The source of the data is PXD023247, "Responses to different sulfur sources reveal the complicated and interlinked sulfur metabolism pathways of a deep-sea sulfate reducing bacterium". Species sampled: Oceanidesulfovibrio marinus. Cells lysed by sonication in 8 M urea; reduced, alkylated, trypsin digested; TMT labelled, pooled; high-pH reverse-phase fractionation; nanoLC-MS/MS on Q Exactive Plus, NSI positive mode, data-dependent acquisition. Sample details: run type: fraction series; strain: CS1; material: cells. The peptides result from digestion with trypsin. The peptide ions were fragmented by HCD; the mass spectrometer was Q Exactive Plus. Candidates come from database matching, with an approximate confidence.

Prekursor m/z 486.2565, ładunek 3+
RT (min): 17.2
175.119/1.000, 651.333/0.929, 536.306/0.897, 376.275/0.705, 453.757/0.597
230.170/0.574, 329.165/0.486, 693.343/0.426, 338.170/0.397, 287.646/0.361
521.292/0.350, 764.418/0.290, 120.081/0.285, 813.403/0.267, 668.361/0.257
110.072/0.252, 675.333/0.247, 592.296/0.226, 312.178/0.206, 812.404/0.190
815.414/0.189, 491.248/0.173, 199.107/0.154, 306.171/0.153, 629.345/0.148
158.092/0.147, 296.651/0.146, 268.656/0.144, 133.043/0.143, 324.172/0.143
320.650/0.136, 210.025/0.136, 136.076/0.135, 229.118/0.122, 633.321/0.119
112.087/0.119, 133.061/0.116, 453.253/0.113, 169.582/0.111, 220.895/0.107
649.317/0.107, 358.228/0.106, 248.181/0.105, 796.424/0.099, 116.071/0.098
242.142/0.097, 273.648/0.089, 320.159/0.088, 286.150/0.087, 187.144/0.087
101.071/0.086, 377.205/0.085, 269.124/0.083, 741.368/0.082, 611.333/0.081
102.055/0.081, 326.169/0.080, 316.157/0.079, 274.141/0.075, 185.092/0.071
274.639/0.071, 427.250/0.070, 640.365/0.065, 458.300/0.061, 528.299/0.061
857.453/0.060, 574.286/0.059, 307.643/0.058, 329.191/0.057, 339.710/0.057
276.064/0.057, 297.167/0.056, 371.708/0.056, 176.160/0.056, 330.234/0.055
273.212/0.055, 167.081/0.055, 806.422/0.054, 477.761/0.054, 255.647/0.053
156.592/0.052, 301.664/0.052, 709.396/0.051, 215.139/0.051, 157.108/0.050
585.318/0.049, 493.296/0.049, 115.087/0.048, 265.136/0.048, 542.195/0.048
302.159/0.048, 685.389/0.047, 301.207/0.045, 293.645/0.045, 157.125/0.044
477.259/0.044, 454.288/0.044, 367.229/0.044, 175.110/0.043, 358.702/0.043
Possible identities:
  (tmt)-M(ox)NTTLDC(cam)K(tmt) | 0.99
Mods: a TMT 6/10/11-plex tag on the N-terminus, oxidation on M1, carbamidomethylation on C7 and a TMT 6/10/11-plex tag on K8; Molecular formula: C54[13C]8H107N13[15N]2O20S2; Precursor error: +0.6 ppm; Cleavages seen: 7 of 7; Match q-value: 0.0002; Species: Oceanidesulfovibrio marinus; Precursor neutral mass: 1455.748 Da; Residues whose order the peaks leave open: none
Ion assignments: 133.043 [imm. C(cam)] | 230.170 [tag ion] | 268.656 [y2++] | 326.169 [y3++] | 376.275 [y1+] | 377.205 [b1+] | 427.250 [b2-CH4SO+] | 491.248 [b2+] | 528.299 [b3-CH4SO+] | 536.306 [y2+] | 574.286 [b3-H2O+] | 592.296 [b3+] | 629.345 [b4-CH4SO+] | 633.321 [y3-H2O+] | 651.333 [y3+] | 675.333 [b4-H2O+] | 693.343 [b4+] | 764.418 [y4+] | 806.422 [b5+] | 857.453 [b6-CH4SO+]